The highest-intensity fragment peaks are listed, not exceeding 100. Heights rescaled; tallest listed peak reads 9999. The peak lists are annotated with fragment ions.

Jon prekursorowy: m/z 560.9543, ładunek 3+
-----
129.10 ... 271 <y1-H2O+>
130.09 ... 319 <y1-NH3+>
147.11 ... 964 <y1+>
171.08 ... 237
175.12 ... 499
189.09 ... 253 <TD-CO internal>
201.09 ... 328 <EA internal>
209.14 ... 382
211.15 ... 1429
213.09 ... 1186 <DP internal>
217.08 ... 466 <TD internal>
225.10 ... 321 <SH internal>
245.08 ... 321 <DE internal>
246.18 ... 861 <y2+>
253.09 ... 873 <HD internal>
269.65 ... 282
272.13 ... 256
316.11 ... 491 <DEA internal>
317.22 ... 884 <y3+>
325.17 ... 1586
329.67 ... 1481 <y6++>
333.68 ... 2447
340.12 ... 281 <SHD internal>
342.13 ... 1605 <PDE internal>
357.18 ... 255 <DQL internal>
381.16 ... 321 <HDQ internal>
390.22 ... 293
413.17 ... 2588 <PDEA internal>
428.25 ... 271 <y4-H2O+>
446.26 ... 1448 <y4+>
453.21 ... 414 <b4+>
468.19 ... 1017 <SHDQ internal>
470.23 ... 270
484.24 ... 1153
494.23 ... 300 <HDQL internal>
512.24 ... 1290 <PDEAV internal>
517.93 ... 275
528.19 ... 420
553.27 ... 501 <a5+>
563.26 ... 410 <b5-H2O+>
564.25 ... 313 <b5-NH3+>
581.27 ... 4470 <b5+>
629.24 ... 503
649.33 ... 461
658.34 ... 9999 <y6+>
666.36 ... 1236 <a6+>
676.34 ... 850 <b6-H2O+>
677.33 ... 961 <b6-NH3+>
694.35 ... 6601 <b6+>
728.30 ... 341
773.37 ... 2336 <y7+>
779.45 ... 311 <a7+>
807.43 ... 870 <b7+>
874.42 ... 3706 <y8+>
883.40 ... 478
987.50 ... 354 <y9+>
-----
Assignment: LSHDQLLTDPDEAVK (confidence 99%)
Mods: none
Elemental formula: C72H117N19O27
Monoisotopic mass: 1679.8366 Da
Precursor mass error: +2.6 ppm
Intensity explained: 82%
Cleavages seen: 10 of 14
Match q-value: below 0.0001
Observed mass: 1679.841 Da

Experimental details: The sample was sourced from Brucella abortus. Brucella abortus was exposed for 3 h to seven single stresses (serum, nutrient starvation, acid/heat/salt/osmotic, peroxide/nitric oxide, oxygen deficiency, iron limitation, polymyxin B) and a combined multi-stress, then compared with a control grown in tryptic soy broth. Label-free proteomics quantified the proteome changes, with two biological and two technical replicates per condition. Sample conditions: strain: 104-M; material: cells. The proteins underwent trypsin digestion. Instrument used: Q Exactive.